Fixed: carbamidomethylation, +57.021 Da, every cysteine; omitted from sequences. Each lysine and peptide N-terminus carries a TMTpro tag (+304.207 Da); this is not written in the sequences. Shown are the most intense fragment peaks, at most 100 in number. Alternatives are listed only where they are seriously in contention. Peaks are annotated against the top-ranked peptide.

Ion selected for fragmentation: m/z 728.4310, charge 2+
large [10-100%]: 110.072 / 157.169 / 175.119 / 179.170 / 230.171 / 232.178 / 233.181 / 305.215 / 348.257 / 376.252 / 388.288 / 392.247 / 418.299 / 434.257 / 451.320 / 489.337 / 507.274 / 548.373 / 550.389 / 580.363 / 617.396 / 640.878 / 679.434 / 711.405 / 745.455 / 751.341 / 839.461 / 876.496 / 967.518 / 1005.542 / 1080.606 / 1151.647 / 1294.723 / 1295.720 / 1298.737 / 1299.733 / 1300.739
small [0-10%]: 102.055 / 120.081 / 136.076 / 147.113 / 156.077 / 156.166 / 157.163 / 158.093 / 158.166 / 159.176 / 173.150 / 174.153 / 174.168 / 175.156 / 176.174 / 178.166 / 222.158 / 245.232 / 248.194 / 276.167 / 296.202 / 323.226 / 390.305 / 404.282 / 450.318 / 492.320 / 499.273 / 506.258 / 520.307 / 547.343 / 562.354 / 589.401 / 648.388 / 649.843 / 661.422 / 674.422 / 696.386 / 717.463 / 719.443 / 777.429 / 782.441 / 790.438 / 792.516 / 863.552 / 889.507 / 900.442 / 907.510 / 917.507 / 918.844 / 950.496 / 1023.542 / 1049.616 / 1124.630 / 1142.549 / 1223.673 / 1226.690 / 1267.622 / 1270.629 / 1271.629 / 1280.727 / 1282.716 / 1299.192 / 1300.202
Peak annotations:
mz,ion
451.320,y1 +K
580.363,y2 +E
711.405,y3 +M
782.441,y4 +A
839.461,y5 +G
967.518,y6 +Q
1080.606,y7 +L
376.252,b1 +A
489.337,b2 +L
617.396,b3 +Q
674.422,b4 +G
745.455,b5 +A
876.496,b6 +M
1005.542,b7 +E
562.354,y2-H2O
950.496,y6-NH3
348.257,a1
589.401,a3
717.463,a5
102.055,E immonium
305.215,tag ion
Best match: ALQGAMEK (0.99)
Mods: only the fixed ones; Molecular formula: C51[13C]14H112N12[15N]4O18S; Precursor mass error: +4.3 ppm; Explained intensity: 33%; Cleavages seen: 7 of 7; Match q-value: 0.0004; Precursor neutral mass: 1454.847 Da; Order not shown by the fragments: none
Likely interfering peptide: SDEDKDKEGEALEVK (4+, m/z 727.91): b2 507.274, y2 550.389, y3 679.434, b4 751.341, y4 792.516, y5 863.552, y7 1049.616

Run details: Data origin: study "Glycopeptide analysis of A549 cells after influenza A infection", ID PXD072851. Experimental condition: organism: Homo sapiens; influenza A virus; strain: A549; material: cells; fraction: F13. Digestion was done with trypsin. The fragmentation method was HCD.